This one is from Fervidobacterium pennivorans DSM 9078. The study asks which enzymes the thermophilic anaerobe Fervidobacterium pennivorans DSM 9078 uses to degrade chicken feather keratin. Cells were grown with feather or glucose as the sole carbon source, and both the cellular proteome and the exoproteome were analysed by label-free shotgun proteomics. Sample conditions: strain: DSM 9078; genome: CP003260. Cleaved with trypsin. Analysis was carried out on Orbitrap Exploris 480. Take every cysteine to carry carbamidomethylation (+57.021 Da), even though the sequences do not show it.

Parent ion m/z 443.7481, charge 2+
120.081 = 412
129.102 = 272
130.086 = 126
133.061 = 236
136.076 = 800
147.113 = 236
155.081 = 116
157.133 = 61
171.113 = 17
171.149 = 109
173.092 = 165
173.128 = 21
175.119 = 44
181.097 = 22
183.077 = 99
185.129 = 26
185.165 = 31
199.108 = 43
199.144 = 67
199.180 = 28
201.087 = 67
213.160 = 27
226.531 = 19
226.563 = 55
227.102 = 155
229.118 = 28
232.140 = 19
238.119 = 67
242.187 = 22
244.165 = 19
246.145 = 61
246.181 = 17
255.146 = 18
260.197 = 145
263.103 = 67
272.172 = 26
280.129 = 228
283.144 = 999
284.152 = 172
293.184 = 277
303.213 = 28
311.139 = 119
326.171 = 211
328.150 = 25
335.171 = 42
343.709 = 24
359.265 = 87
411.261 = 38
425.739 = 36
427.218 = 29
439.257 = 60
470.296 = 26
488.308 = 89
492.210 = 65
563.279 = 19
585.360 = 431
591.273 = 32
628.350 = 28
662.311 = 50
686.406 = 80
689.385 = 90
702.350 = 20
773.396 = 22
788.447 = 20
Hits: {"EATPEVIK": "99%"}
PTMs: none; Monoisotopic mass: 885.4807 Da; Precursor mass error: +1.0 ppm; Organism: Fervidobacterium pennivorans; Observed mass: 885.482 Da
Explained peaks:
585.360 → y5
293.184 → y5++
129.102 → y1-H2O
147.113 → y1
326.171 → int(PEV)
173.092 → a2
260.197 → y2
130.086 → y1-NH3
183.077 → b2-H2O
488.308 → y4
359.265 → y3
686.406 → y6
201.087 → b2
439.257 → int(PEVI)
427.218 → int(TPEV)
470.296 → y4-H2O
328.150 → int(TPE)
343.709 → y6++
242.187 → y2-H2O